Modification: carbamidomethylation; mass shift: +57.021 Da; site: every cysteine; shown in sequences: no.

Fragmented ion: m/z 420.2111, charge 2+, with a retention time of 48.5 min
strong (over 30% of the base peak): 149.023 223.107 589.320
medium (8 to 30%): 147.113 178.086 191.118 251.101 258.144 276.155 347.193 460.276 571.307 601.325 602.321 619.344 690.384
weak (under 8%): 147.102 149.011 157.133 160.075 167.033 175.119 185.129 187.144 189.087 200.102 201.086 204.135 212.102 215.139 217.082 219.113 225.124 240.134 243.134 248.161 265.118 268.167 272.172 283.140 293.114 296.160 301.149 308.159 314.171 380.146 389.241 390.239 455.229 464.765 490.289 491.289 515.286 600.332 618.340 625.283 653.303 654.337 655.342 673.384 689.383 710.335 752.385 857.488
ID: SYELAEK (0.99)
Precursor mass error: +0.5 ppm; Backbone bonds with an ion: 6 of 6; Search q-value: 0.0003; From protein: Peptidase T (B9G79_04755, A0A1Z3N649); Position in protein: 395-401; Taxon: Bdellovibrio bacteriovorus; Residues the ladder does not order: none
Labelled peaks: y1 (147.113); internal LA-CO (157.133); internal LA (185.129); internal AE (201.086); internal EL-CO (215.139); a2 (223.107); internal EL-H2O (225.124); internal EL (243.134); b2 (251.101); y2-H2O (258.144); internal YE-CO (265.118); y2 (276.155); internal YE (293.114); internal ELA-H2O (296.160); internal ELA (314.171); y3 (347.193); b3 (380.146); y4 (460.276); y5-H2O (571.307); y5 (589.320); y6 (752.385)

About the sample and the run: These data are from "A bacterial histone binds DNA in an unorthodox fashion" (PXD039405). Conditions of this sample: organism: Bdellovibrio bacteriovorus; material: cells; extract: whole cell extract; method: Q Exactive, HCD, 120 min gradient. Protease: trypsin. Frag. method: HCD.